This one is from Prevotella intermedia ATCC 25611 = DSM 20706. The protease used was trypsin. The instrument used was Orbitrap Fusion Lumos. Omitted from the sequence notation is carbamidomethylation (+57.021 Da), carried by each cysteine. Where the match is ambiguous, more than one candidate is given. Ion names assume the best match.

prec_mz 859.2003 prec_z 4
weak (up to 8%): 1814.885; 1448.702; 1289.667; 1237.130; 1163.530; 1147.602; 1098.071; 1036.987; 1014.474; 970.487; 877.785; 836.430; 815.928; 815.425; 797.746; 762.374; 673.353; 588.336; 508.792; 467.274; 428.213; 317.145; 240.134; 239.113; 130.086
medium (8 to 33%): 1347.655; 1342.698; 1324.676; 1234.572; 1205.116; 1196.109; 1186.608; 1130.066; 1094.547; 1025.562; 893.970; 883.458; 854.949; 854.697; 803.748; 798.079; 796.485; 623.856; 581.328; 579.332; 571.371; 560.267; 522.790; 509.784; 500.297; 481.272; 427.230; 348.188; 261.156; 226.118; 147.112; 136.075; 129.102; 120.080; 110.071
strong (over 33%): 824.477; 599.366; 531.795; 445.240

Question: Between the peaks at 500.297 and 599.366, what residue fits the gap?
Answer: Taking the difference yields 99.069, in agreement with valine (V), residue mass 99.068.

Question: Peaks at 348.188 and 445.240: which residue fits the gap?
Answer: The difference is 97.052, which corresponds to proline (P), residue mass 97.053.

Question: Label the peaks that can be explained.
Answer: y4 445.240, b5 599.366, b7 824.477, b9^2 531.795, imm. H 110.071, y10 1025.562, y16^2 893.970, b21^2 1205.116, precursor-NH3^4 854.949, b8^2 481.272, y1-H2O 129.102, y21^2 1130.066, y22^2 1186.608, b9-H2O^2 522.790, a5 571.371, b11^2 623.856, imm. Y 136.075, b10-H2O^2 579.332, b21^3 803.748, precursor-H2O^4 854.697, y2 261.156, b4 500.297, y5 560.267, internal PQ 226.118, y1 147.112, y20^2 1094.547, a7 796.485, b2-NH3^2 120.080, b21-H2O^2 1196.109, b24^3 883.458, y4-H2O 427.230, b24^2 1324.676, internal PAALLD 581.328, y3 348.188, b15-H2O^2 13C 815.928, y6 673.353, y23^2 1237.130, b10^2 588.336, y4-NH3 428.213, internal HT 239.113, b20^2 1147.602, b15-H2O^2 815.425, b19^2 1098.071, internal PAA 240.134, y1-NH3 130.086

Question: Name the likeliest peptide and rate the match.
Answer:
1. RVPFVPQHTLAANTDYRIDVDPAALLDPSNK (confident)

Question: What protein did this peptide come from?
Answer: TonB-dependent receptor (PIOMA14_I_0635, A0A0S3UIA8), residues 709 to 739; the same sequence is also encoded elsewhere (other genes: 4).